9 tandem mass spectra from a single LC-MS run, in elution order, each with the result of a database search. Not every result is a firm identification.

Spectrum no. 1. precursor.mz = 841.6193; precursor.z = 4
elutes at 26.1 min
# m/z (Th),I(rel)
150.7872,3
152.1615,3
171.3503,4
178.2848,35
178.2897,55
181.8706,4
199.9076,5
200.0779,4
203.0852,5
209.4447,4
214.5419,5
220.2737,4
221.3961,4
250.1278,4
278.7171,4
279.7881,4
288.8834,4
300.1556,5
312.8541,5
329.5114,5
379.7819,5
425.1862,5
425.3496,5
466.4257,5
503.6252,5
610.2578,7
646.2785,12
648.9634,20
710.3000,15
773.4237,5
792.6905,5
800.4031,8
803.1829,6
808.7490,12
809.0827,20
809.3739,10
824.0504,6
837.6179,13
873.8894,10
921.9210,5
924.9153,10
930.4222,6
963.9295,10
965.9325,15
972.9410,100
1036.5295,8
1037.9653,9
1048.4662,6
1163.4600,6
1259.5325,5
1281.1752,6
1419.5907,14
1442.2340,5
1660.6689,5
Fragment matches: none
First choice: unassigned
Observed mass: 3362.448 Da

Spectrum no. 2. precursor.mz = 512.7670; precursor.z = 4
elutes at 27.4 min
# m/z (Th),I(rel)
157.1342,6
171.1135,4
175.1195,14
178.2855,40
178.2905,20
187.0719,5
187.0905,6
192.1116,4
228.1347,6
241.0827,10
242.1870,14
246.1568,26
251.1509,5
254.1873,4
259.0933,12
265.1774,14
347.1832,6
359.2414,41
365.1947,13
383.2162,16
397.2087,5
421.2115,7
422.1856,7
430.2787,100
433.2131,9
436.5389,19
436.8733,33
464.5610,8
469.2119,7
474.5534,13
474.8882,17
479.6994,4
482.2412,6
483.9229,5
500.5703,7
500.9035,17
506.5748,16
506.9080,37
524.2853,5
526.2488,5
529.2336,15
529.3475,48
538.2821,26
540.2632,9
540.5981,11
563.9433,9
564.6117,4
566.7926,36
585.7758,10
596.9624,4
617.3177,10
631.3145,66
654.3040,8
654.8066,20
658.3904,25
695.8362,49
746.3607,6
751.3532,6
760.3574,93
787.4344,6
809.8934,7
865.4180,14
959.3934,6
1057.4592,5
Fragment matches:
mz,ion
171.1135,int(LG)
175.1195,y1
187.0719,int(GE)
241.0827,int(EE-H2O)
246.1568,y2
259.0933,int(EE)
265.1774,y5(2+)
359.2414,y3
397.2087,int(PLGE)
421.2115,b13(3+)
430.2787,y4
433.2131,b9(2+)
526.2488,int(PLGEE)
529.3475,y5
538.2821,b11(2+)
540.2632,b16(3+)
540.5981,b16(3+) isotope
563.9433,b17(3+)
566.7926,b12(2+)
631.3145,b13(2+)
658.3904,y6
695.8362,b14(2+)
751.3532,b15-H2O(2+)
760.3574,b15(2+)
787.4344,y7
809.8934,b16(2+)
865.4180,b9
First choice: AGKE[Methyl]EAHGAPLGEEEVALAR, 0.40; or AGKEE[Methyl]AHGAPLGEEEVALAR, 0.40; or AGK[Methyl]EEAHGAPLGEEEVALAR, 0.05
Observed mass: 2047.039 Da

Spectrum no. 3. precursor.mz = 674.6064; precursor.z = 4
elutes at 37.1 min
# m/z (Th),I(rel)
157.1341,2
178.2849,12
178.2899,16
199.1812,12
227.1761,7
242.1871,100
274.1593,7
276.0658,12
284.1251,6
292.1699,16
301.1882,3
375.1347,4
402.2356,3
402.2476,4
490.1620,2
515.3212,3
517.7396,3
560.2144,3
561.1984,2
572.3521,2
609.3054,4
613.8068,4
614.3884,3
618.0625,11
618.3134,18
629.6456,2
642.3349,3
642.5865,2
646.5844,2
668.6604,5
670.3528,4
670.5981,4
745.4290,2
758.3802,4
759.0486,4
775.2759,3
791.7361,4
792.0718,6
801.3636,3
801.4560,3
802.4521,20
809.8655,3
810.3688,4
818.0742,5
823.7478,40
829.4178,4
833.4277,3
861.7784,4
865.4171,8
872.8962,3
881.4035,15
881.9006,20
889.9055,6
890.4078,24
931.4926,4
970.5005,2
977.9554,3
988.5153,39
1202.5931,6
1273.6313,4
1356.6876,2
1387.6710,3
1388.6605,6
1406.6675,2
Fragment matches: none
First choice: no peptide assigned
Observed mass: 2694.396 Da

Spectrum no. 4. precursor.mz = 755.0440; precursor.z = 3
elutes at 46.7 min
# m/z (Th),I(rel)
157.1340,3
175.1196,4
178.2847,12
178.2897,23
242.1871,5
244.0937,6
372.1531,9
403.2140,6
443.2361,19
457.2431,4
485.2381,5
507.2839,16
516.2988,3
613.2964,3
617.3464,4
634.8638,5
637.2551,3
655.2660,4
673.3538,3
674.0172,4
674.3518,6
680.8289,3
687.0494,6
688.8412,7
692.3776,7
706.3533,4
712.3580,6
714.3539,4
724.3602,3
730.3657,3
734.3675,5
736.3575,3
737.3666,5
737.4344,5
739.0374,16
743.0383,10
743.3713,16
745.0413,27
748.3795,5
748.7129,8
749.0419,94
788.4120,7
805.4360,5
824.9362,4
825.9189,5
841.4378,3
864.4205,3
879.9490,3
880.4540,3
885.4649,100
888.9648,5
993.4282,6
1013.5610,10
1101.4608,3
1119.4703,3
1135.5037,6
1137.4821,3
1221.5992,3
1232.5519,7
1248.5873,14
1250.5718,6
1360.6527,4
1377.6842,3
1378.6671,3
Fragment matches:
mz,ion
175.1196,y1
242.1871,int(IK)
244.0937,b3
372.1531,b4
403.2140,y3
443.2361,y8(2+)
457.2431,a5
485.2381,b5
507.2839,y9(2+)
516.2988,y4
613.2964,b6
617.3464,y5
634.8638,y12(2+)
674.0172,y19(3+)
674.3518,y19(3+) isotope
680.8289,b14-H2O(2+)
712.3580,y20(3+)
749.0419,prec-H2O(3+)
788.4120,y7
825.9189,y16(2+)
885.4649,y8
1013.5610,y9
1119.4703,b12-H2O
1137.4821,b12
1232.5519,b13-H2O
1250.5718,b13
1360.6527,b14-H2O
1378.6671,b14
First choice: AGDQIQSGVDAAIKPGNTLPMR, carrying an aluminium ion in place of three protons (+23.958 Da) at an undetermined site, 0.90
Observed mass: 2262.110 Da

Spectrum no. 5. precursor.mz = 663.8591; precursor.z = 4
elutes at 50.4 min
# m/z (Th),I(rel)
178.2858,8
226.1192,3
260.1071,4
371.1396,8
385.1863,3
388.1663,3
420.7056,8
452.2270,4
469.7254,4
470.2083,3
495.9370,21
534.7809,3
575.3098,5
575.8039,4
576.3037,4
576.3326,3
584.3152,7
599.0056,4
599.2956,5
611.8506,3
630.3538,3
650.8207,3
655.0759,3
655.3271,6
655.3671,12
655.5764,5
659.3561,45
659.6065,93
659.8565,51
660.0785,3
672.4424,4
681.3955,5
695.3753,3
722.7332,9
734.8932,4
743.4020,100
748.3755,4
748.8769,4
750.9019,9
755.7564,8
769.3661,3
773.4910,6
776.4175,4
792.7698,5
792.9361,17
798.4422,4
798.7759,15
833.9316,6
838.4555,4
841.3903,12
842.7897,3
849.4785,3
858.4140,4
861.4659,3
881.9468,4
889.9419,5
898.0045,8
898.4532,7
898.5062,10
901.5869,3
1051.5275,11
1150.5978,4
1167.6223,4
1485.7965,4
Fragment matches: none
First choice: no reliable match
Observed mass: 2651.407 Da

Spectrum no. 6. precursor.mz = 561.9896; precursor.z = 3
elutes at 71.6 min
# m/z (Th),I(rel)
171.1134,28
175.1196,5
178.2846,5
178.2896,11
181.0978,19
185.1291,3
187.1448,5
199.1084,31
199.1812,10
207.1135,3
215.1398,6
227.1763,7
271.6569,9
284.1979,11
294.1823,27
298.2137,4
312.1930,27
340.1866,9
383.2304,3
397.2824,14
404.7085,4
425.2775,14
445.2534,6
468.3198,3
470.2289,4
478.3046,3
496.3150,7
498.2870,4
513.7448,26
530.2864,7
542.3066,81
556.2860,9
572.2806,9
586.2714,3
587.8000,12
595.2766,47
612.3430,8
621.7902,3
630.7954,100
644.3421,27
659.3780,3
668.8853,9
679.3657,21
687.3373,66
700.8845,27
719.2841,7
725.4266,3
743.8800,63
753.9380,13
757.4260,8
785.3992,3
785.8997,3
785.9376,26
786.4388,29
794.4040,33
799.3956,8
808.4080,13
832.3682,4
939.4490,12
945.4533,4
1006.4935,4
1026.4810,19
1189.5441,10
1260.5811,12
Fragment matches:
mz,ion
171.1134,b2
175.1196,y1
284.1979,b3
397.2824,b4
498.2870,y8-CH4SO(2+)
530.2864,y8(2+)
587.8000,y9(2+)
612.3430,y10-CH4SO(2+)
644.3421,y10(2+)
668.8853,y11-CH4SO(2+)
700.8845,y11(2+)
725.4266,y12-CH4SO(2+)
753.9380,y13-CH4SO(2+)
757.4260,y12(2+)
785.9376,y13(2+)
786.4388,y13(2+) isotope
First choice: IGLLLDM[Oxidation]PLRDIE[Methyl]R, 0.45; or IGLLLDM[Oxidation]PLR[Methyl]DIER, 0.25; or IGLLLDM[Oxidation]PLRD[Methyl]IER, 0.20
Observed mass: 1682.947 Da

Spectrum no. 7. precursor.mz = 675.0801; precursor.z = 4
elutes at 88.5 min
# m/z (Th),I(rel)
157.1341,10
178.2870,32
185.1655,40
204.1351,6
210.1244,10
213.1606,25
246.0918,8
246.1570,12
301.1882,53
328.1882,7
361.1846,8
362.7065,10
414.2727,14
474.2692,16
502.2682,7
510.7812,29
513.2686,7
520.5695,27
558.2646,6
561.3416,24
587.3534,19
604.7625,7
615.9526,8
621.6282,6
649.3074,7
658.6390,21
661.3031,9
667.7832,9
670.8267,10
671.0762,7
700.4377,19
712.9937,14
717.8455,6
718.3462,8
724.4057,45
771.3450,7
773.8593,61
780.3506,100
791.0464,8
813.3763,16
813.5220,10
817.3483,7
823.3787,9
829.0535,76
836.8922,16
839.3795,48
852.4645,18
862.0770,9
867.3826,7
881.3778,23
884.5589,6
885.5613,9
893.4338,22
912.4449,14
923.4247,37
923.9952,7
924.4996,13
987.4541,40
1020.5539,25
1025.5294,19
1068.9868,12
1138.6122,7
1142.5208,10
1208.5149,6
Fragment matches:
mz,ion
185.1655,a2
204.1351,y2
213.1606,b2
301.1882,y3
328.1882,b3
362.7065,y6(2+)
414.2727,y4
502.2682,y9-NH3(2+)
510.7812,y9(2+)
561.3416,y5
670.8267,prec-NH3(4+)
671.0762,prec-NH3(4+) isotope
724.4057,y6
771.3450,y14-H2O(2+)
780.3506,y14(2+)
813.3763,b8
836.8922,y15(2+)
852.4645,y7
893.4338,y16(2+)
912.4449,b9
1020.5539,y9
1025.5294,b10
1138.6122,b11
First choice: IVDAQGNDVLIPGTDMPAQYFLPGK + a calcium ion in place of two protons (+37.947 Da) (site open), 0.90
Observed mass: 2696.291 Da

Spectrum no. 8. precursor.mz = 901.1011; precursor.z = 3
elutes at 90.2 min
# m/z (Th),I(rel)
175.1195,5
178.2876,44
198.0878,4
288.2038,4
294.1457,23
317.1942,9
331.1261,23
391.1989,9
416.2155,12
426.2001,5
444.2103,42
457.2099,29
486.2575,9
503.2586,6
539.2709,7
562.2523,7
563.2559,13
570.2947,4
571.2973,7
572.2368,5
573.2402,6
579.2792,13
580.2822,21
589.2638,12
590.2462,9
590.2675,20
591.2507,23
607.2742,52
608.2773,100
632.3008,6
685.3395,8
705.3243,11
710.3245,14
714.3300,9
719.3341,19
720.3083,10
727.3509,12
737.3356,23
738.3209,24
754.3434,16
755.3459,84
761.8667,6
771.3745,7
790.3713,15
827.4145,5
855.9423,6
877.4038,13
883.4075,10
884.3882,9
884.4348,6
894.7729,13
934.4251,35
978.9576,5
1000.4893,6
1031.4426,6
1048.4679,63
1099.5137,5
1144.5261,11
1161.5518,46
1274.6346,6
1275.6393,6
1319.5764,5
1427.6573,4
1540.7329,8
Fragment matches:
mz,ion
175.1195,y1
317.1942,y3
486.2575,b4
503.2586,y5
632.3008,y6
705.3243,b11-H2O(2+)
714.3300,b11(2+)
719.3341,y7
761.8667,b12-H2O(2+)
790.3713,y8
827.4145,b13(2+)
877.4038,y9
884.4348,b14(2+)
934.4251,y10
1031.4426,y11-NH3
1048.4679,y11
1099.5137,y20-H2O(2+)
1144.5261,y12-NH3
1161.5518,y12
1274.6346,y13
1275.6393,y13 isotope
1427.6573,b11
1540.7329,b12
First choice: IEKDW[Dioxidation]YTLMNTIINGSASEADAAR, 0.60; or IEKDWYTLM[Dioxidation]NTIINGSASEADAAR, 0.25
Observed mass: 2700.281 Da

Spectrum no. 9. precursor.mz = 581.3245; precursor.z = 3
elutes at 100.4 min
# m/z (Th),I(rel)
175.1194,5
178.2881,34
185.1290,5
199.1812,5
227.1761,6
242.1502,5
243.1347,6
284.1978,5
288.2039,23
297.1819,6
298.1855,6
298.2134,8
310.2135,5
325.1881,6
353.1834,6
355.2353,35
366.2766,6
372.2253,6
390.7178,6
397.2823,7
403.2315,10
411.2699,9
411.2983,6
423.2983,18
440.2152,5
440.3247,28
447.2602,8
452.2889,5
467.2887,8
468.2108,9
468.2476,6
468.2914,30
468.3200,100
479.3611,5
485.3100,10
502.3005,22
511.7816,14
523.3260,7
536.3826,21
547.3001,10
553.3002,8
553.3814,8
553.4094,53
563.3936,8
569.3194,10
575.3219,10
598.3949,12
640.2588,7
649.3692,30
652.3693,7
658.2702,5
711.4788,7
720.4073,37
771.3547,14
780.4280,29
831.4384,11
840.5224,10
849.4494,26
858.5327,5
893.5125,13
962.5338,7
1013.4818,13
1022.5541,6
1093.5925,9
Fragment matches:
mz,ion
175.1194,y1
288.2039,y2
298.2134,int(ILA)
310.2135,int(T[Dehydrated]IL)
325.1881,y5(2+)
403.2315,y3
452.2889,b5
502.3005,y4
523.3260,b6
575.3219,prec-H2O(3+)
649.3692,y5
652.3693,b7
720.4073,y6
780.4280,b8
831.4384,y7-H2O
849.4494,y7
893.5125,b9
962.5338,y8
1022.5541,b10
1093.5925,b11
First choice: AAT[Dehydrated]ILAEQLEAFVDLR, 0.75; or AATILAE[Dehydrated]QLEAFVDLR, 0.10
Observed mass: 1740.952 Da

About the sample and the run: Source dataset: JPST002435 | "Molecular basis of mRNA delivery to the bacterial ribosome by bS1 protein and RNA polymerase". Organism: Escherichia coli. Proteolytic enzyme: trypsin. These are HCD spectra acquired on Orbitrap Fusion Lumos.